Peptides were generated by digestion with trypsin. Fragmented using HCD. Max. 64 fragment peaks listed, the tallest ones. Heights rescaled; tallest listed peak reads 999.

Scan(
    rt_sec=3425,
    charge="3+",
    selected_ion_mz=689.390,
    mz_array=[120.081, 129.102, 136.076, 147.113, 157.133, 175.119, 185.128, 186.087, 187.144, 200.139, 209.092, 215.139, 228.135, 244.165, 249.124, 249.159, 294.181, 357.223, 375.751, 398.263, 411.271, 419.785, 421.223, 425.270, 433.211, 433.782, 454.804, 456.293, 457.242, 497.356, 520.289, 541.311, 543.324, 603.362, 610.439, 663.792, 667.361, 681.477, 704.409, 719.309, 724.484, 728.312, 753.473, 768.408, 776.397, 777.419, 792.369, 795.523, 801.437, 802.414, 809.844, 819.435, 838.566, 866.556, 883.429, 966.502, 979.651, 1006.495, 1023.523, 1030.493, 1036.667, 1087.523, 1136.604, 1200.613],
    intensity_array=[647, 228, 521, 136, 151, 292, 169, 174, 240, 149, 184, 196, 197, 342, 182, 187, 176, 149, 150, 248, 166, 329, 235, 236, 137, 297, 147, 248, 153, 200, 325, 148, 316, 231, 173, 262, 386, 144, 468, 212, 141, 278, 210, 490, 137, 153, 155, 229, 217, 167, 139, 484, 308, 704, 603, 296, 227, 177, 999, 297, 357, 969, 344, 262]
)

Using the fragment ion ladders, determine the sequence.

With m/z 689.390 and charge 3+, the precursor has a neutral mass of 2065.148 Da.

y-ion series, C-terminus onward, starting at 19.018 (water plus a proton):
y1 175.119: +156.101 = R
y3 421.223: +246.104 = a gap that fits M(+15.99) + V (order open)
y4 520.289: +99.066 = V
y5 667.361: +147.072 = F
y6 768.408: +101.047 = T
y7 883.429: +115.021 = D
y8 1030.493: +147.064 = F
y9 1087.523: +57.030 = G
y10 1200.613: +113.090 = L/I
From: last y ion; to: whole peptide (MH+); difference: 865.54 = a gap, not read here

b ladder (N-terminus first), start = proton (1.007):
b? 497.356: +496.349 = a gap, not read here
b? 610.439: +113.083 = L/I
b? 724.484: +114.045 = N
b? 795.523: +71.039 = A
b? 866.556: +71.033 = A
b? 979.651: +113.095 = L/I
b? 1036.667: +57.016 = G

Partial sequence: <gap 496.349>LNAALGFDTFV<gap 246.104>R. Read L as L or I.

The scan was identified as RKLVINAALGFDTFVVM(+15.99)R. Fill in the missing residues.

RKLV weighs 496.349, for the gap of 496.349.
VM(+15.99) weighs 246.104, for the gap of 246.104.
Calculated mass 2065.151 Da; observed 2065.148 Da.

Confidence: 0.99
What each peak is: y(1) (175.119) | y(3) (421.223) | y(4) (520.289) | y(5) (667.361) | y(6) (768.408) | y(7) (883.429) | y(8) (1030.493) | y(9) (1087.523) | y(10) (1200.613) | b(4) (497.356) | b(5) (610.439) | b(6) (724.484) | b(7) (795.523) | b(7)(2+) (398.263) | b(8) (866.556) | b(8)(2+) (433.782) | b(9) (979.651) | b(10) (1036.667) | y(3)-64 (357.223) | y(4)-64 (456.293) | y(5)-64 (603.362) | y(6)-64 (704.409) | y(7)-64 (819.435) | y(7)-18(2+) (433.211) | y(8)-64 (966.502) | y(9)-64 (1023.523) | y(10)-64 (1136.604) | y(14)-18(2+) (776.397) | b(8)-17(2+) (425.270) | a(8) (838.566) | internal AL-28 (157.133) | internal AL (185.128) | internal NA (186.087) | internal IN-28 (200.139) | internal IN (228.135) | internal TF (249.124) | imm(F) (120.081)